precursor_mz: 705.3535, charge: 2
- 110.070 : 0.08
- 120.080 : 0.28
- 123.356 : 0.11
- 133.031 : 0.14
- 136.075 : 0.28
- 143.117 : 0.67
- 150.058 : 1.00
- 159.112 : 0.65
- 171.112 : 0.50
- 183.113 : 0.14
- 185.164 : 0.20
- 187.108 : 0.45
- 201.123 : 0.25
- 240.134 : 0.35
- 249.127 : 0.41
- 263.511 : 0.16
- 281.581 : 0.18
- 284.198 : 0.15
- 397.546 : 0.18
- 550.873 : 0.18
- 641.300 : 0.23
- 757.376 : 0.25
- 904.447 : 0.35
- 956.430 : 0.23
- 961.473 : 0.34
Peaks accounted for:
150.058  y1 +M
249.127  y2 +V
171.112  b2 +GI
284.198  b3 +L
757.376  b7
904.447  b8 +F
961.473  b9 +G
143.117  a2
159.112  int(SV-CO)
183.113  int(LS-H2O)
187.108  int(SV)
201.123  int(LS)
120.080  F immonium
Putative peptide: GILDTEQFGLSVM
Probability correct: 99%
PTMs: none
Elemental formula: C62H100N14O21S
Error: +1.2 ppm
Share of listed intensity explained: 70%
Bonds covered: 7 of 12
Species: Staphylococcus aureus

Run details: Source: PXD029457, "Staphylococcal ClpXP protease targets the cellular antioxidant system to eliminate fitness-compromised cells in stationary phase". Sampled organism(s): Staphylococcus aureus. Cleaved with trypsin. The data come from Orbitrap Fusion Lumos.